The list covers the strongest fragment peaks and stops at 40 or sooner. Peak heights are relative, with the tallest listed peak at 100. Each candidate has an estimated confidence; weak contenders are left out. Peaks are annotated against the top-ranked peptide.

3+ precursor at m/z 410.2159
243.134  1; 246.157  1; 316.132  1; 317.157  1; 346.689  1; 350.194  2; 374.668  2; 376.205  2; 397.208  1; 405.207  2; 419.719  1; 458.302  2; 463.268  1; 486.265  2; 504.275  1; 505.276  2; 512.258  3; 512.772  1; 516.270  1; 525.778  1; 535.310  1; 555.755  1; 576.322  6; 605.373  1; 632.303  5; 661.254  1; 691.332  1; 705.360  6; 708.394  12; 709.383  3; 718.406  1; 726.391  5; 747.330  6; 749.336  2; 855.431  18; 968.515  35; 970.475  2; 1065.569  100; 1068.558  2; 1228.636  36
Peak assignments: 246.157 y2, 512.258 y4, 726.391 y5, 855.431 y6, 968.515 y7, 1065.569 y8, 350.194 b5-H2O++, 1228.636 p, 243.134 internal IE
Putative peptide: YPIEK[hydroxyisobutyryl]HEAR - 90%
PTMs: hydroxyisobutyrylation on K5 | Chemical formula: C55H85N15O17 | Mass error: +0.9 ppm | Bond coverage: 6 of 8 | Protein match: von Willebrand factor A domain-containing protein 8 (Vwa8, Q8CC88) | Protein positions: 1084-1092 | Species: Mus musculus | Observed mass: 1227.626 Da | Order taken from the database: H6-E7, A8-R9

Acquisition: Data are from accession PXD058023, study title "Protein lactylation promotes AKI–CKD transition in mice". Sampled organism(s): Mus musculus. Recorded for this sample: material: kidney. For digestion, trypsin was used. The instrument used was timsTOF Pro. Multiply charged fragments may be listed at their singly charged m/z, since the data were charge-deconvoluted.